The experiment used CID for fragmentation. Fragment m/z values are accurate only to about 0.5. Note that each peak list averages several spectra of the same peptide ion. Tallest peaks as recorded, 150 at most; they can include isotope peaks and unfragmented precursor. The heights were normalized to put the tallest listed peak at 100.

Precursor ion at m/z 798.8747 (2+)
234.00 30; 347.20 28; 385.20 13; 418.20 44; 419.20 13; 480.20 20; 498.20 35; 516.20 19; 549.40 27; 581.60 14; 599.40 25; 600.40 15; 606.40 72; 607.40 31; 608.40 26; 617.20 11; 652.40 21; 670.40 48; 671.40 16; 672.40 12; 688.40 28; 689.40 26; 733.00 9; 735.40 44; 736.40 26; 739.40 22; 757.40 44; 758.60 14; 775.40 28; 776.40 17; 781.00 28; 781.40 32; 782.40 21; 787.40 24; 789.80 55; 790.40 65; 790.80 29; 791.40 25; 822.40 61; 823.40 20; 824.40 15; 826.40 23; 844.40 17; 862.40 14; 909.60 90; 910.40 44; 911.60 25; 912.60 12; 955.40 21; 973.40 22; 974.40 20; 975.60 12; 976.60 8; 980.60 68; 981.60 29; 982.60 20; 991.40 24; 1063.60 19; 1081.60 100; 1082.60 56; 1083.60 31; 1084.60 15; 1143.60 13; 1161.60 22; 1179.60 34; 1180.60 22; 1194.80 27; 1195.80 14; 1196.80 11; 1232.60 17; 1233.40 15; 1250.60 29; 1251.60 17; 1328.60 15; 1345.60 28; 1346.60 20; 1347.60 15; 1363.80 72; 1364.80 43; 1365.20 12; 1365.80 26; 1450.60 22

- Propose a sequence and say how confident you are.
  DGTEITASSEGMAISK 0.99

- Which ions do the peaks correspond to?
  234.00,y2
347.20,y3
385.20,b4-H2O
418.20,y4
419.20,y4 iso1
498.20,b5-H2O
516.20,b5
549.40,y5
599.40,b6-H2O
606.40,y6
607.40,y6 iso1
617.20,b6
670.40,b7-H2O
671.40,b7-H2O iso1
688.40,b7
735.40,y7
736.40,y7 iso1
757.40,b8-H2O
758.60,b8-H2O iso1
775.40,b8
776.40,b8 iso1
789.80,p-H2O^2
822.40,y8
823.40,y8 iso1
844.40,b9-H2O
862.40,b9
909.60,y9
910.40,y9 iso1
973.40,b10-H2O
980.60,y10
981.60,y10 iso1
991.40,b10
1063.60,y11-H2O
1081.60,y11
1082.60,y11 iso1
1161.60,b12-H2O
1179.60,b12
1180.60,b12 iso1
1194.80,y12
1195.80,y12 iso1
1232.60,b13-H2O
1233.40,b13-H2O iso1
1250.60,b13
1251.60,b13 iso1
1345.60,b14-H2O
1346.60,b14-H2O iso1
1363.80,b14
1364.80,b14 iso1
1450.60,b15

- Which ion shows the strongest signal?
  The signal at m/z 1081.60 is annotated y11: the last 11 residues (TASSEGMAISK), charge 1+.

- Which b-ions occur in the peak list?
  b5, b6, b7, b8, b9, b10, b12, b13, b14 and b15.

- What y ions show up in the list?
  y2, y3, y4, y5, y6, y7, y8, y9, y10, y11 and y12.

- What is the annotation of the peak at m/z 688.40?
  You are looking at b7 at m/z 688.40, which corresponds to the first 7 residues (DGTEITA), charge 1+.